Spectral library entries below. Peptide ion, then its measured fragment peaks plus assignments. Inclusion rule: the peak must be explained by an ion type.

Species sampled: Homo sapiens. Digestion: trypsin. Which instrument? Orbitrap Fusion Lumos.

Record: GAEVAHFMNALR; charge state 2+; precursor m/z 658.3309
120.080 ... 20 (imm F)
129.065 ... 25 (b2)
175.118 ... 42 (y1)
258.108 ... 36 (b3)
288.203 ... 17 (y2)
299.170 ... 23 (NAL internal)
357.176 ... 28 (b4)
444.729 ... 35 (y7^2)
480.247 ... 12 (y8^2)
604.322 ... 28 (y5)
751.392 ... 72 (y6)
888.452 ... 88 (y7)
959.495 ... 100 (y8)
1058.546 ... 12 (y9)
P(correct): 99%